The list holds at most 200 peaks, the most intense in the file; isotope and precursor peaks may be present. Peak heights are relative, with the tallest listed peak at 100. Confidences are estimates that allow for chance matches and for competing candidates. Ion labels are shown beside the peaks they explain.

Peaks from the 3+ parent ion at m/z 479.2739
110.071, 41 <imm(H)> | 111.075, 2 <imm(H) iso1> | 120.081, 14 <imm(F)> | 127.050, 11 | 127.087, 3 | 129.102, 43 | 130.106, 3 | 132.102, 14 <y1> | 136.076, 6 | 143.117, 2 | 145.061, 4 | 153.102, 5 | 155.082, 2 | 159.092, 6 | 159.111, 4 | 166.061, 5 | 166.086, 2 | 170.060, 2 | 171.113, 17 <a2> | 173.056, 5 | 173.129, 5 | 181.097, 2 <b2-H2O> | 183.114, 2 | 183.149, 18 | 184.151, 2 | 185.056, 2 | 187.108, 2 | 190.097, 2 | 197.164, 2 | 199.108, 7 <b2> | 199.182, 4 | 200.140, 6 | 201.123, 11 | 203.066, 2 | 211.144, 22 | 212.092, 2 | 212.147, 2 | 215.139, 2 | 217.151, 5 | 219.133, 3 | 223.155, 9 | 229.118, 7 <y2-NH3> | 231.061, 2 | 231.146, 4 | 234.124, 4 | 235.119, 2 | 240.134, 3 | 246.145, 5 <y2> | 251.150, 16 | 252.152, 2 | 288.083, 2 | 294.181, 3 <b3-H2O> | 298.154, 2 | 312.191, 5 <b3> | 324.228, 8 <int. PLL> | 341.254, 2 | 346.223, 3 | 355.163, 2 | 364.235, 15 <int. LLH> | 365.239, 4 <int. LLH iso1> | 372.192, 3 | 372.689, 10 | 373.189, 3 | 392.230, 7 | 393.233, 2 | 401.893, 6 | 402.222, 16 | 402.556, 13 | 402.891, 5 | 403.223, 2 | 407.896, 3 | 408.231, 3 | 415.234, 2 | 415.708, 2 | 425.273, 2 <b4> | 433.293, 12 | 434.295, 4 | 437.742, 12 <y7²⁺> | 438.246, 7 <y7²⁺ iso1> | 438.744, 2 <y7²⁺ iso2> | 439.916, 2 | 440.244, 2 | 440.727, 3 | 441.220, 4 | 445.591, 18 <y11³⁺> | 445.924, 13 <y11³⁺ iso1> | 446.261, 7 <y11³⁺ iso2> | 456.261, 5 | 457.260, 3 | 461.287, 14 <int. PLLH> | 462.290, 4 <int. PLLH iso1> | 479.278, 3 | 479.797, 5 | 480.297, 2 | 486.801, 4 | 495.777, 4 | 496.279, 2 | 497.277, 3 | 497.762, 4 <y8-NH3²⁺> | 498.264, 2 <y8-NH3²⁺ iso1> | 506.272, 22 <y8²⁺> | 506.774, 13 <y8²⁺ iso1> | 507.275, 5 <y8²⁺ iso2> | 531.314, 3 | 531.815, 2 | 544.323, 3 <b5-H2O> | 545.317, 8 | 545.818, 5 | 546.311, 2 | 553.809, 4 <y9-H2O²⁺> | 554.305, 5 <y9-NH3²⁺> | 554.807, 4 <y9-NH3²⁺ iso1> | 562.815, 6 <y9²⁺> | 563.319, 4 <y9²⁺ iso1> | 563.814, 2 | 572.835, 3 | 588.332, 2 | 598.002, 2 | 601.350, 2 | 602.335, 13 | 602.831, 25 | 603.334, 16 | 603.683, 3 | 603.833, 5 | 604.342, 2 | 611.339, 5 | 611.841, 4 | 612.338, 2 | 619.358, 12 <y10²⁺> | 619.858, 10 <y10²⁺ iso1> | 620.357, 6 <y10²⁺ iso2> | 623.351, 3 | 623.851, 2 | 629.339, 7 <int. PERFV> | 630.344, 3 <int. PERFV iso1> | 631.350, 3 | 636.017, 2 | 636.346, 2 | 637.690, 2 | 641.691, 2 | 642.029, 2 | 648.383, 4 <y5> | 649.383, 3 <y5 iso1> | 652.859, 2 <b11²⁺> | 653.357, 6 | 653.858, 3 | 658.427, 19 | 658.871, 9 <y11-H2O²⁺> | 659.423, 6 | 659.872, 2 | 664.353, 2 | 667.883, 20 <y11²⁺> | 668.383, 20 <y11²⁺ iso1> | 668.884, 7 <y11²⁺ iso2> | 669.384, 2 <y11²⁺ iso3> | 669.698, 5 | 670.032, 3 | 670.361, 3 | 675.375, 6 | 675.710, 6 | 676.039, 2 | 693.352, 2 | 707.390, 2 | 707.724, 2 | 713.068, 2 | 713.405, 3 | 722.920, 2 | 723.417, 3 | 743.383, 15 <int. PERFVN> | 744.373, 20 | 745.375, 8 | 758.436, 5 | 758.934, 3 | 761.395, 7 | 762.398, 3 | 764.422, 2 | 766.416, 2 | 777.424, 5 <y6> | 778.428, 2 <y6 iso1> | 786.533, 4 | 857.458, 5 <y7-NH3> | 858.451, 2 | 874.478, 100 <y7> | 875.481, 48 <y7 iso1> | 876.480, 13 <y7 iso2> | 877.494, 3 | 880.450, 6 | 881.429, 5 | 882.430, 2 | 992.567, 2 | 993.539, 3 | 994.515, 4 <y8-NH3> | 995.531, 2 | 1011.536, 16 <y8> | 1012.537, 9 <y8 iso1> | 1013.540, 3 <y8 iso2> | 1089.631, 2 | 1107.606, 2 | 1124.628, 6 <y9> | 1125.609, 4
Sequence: TPLLHPERFVNL 0.99
Chemical formula: C67H106N18O17; Precursor mass error: +1.1 ppm; Explained intensity: 48%; Cleavages seen: 9 of 11; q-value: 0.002; From protein: 26S proteasome regulatory subunit 7 (PSMC2, P35998); Measured neutral mass: 1434.800 Da

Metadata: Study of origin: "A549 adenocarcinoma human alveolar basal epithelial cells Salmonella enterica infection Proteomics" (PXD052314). The study covers Escherichia coli and Homo sapiens. Sample conditions: strain: A549; material: cells. The peptides were analyzed without enzymatic digestion. For these measurements the instrument was Orbitrap Exploris 480 and fragmentation was done by HCD.